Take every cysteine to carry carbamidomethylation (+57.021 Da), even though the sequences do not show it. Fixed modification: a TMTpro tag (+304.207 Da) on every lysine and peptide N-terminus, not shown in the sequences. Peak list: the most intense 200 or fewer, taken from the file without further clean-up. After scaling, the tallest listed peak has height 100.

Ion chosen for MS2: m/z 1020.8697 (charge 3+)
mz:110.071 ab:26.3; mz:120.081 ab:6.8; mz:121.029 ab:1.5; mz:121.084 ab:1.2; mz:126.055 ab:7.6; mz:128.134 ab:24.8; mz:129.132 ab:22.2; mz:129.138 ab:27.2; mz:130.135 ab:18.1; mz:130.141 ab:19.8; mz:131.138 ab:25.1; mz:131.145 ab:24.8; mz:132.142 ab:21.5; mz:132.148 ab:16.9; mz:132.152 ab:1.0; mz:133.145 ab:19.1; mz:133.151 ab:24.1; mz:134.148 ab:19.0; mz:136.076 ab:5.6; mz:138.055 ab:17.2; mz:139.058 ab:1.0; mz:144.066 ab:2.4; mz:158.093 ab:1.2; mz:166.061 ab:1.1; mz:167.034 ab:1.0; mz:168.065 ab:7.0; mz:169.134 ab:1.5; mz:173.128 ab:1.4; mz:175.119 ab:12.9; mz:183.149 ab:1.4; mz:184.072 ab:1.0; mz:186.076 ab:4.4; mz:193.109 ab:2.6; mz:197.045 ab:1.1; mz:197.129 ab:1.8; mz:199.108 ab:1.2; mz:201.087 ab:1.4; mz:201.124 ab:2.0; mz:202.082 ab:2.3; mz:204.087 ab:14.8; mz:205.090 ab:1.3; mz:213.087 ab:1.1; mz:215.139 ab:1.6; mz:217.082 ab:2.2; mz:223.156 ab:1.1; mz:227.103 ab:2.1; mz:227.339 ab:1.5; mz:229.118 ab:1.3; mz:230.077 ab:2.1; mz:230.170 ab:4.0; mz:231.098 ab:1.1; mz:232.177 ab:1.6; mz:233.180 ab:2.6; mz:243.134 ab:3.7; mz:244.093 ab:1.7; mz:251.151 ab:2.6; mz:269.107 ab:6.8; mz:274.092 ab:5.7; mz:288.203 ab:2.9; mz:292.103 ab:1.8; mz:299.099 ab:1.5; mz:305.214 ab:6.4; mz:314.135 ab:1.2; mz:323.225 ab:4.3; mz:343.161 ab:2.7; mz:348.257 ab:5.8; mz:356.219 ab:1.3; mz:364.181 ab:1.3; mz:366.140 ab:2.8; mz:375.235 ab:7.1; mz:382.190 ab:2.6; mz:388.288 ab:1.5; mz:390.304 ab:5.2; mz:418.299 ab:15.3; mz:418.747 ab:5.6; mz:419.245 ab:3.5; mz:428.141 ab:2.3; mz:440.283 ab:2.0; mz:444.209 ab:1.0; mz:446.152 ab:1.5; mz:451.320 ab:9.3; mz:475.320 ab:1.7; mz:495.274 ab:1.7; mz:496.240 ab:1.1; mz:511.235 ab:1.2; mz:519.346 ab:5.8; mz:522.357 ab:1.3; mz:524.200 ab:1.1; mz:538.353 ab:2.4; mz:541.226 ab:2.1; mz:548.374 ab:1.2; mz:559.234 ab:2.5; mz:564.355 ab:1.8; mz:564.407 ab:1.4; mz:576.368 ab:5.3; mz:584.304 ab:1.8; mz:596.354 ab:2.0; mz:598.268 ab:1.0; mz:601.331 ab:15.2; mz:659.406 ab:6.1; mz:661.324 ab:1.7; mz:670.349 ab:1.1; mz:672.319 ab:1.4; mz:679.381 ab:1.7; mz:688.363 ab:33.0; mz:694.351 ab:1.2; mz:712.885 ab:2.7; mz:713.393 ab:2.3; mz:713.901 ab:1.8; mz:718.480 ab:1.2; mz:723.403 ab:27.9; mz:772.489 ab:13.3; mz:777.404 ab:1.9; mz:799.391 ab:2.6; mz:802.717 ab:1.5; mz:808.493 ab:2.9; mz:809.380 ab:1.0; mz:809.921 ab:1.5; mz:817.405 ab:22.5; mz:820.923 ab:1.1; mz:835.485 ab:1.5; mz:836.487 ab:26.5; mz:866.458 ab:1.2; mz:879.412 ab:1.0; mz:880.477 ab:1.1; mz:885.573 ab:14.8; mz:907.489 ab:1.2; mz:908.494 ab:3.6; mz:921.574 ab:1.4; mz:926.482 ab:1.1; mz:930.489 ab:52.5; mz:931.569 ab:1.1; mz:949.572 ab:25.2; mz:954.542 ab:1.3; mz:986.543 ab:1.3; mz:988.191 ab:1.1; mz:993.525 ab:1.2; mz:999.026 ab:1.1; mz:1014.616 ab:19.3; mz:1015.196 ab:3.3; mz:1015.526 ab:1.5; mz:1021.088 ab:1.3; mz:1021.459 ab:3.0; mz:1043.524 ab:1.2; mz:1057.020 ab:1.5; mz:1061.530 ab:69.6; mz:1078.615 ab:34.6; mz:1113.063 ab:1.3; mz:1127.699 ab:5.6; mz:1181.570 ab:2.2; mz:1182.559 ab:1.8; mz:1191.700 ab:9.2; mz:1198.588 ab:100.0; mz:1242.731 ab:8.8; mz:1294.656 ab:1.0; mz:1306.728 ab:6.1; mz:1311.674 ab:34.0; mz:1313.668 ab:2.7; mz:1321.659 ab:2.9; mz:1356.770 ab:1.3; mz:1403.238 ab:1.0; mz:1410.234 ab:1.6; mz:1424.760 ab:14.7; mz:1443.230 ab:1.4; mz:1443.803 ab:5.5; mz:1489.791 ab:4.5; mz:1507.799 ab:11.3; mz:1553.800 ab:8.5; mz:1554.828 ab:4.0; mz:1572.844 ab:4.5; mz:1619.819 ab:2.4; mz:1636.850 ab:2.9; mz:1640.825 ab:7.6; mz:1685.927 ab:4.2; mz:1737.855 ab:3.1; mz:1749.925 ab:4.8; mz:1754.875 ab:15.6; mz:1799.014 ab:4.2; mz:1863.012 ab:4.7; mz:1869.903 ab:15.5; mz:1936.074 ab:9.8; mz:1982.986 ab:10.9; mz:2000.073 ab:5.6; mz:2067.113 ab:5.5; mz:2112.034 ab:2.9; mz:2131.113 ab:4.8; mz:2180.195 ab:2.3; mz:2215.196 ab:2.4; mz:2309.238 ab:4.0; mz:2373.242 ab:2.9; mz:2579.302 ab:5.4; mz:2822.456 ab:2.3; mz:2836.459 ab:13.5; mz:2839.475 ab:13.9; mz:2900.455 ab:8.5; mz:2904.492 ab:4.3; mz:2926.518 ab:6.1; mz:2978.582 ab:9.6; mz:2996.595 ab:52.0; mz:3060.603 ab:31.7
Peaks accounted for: 175.119: y1+ +R; 288.203: y2+ +L; 375.235: y3+ +S; 601.331: y5+ +PE; 688.363: y6+ +S; 817.405: y7+ +E; 930.489: y8+ +L; 1061.530: y9+ +M; 1198.588: y10+ +H; 1311.674: y11+ +L; 1424.760: y12+ +L; 712.885: y12++; 1553.800: y13+ +E; 777.404: y13++; 1640.825: y14+ +S; 820.923: y14++; 1754.875: y15+ +N; 1869.903: y16+ +D; 1982.986: y17+ +I; 2112.034: y18+ +E; 1113.063: y19++ +L; 418.299: b1+ +I; 519.346: b2+ +T; 576.368: b3+ +G; 723.403: b4+ +M[+15.9949]; 836.487: b5+ +L; 949.572: b6+ +L; 1078.615: b7+ +E; 1191.700: b8+ +I; 1306.728: b9+ +D; 1507.799: b11+ +NS; 1636.850: b12+ +E; 1749.925: b13+ +L; 1863.012: b14+ +L; 2000.073: b15+ +H; 2131.113: b16+ +M; 2373.242: b18+ +LE; 158.093: y1-NH3+; 584.304: y5-NH3+; 670.349: y6-H2O+; 799.391: y7-H2O+; 1043.524: y9-H2O+; 1181.570: y10-NH3+; 1294.656: y11-NH3+; 1737.855: y15-NH3+; 2579.302: y23-CH4SO+; 659.406: b4-CH4SO+; 772.489: b5-CH4SO+; 885.573: b6-CH4SO+; 931.569: b6-H2O+; 1014.616: b7-CH4SO+; 1127.699: b8-CH4SO+; 1242.731: b9-CH4SO+; 1356.770: b10-CH4SO+; 1443.803: b11-CH4SO+; 1489.791: b11-H2O+; 1572.844: b12-CH4SO+; 1619.819: b12-NH3+; 1685.927: b13-CH4SO+; 1799.014: b14-CH4SO+; 1936.074: b15-CH4SO+; 2067.113: b16-CH4SO+; 2180.195: b17-CH4SO+; 2309.238: b18-CH4SO+; 390.304: a1+; 548.374: a3+; 808.493: a5+; 921.574: a6+; 1015.196: p-NH3+++; 3060.603: p+; 173.128: internal-SL-CO; 184.072: internal-NS-H2O; 199.108: internal-PE-CO; 201.124: internal-SL; 202.082: internal-NS; 215.139: internal-LE-CO; 217.082: internal-SE; 223.156: internal-LH-CO; 227.103: internal-PE; 229.118: internal-ID; 230.077: internal-DN; 243.134: internal-LE; 251.151: internal-LH; 269.107: internal-HM; 314.135: internal-ESP; 343.161: internal-IDN; 356.219: internal-LLE; 382.190: internal-LHM; 444.209: internal-NSEL; 446.152: internal-DNSE; 495.274: internal-LLHM; 511.235: internal-HMLE; 110.071: imm. H; 305.214: intact tag; 128.134: tag reporter; 129.132: tag reporter; 129.138: tag reporter; 130.135: tag reporter; 130.141: tag reporter; 131.138: tag reporter; 131.145: tag reporter; 132.142: tag reporter; 132.148: tag reporter; 132.152: tag reporter; 133.145: tag reporter; 133.151: tag reporter; 134.148: tag reporter; 713.393: y12++ 13C; 713.901: y12++ 13C2; 1015.526: p-NH3+++ 13C
Candidate sequences:
1. ITGM[+15.9949]LLEIDNSELLHMLESPESLR (99%)
PTMs: oxidation on M4 | Elemental formula: C126[13C]7H223N31[15N]2O44S2 | Error: +0.9 ppm | Explained intensity: 78% | Bonds covered: 22 of 23 | Precursor neutral mass: 3059.587 Da | Order not shown by the fragments: P20-E21

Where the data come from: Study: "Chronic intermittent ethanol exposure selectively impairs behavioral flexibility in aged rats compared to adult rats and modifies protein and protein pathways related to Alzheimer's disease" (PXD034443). The analysed material came from Rattus norvegicus. Sample conditions: material: hippocampus; time: aged (70 weeks old at start); tmt mix: ethanol gavage and water gavage rats; fraction: 1. Digest: trypsin. These spectra were measured on Q Exactive HF.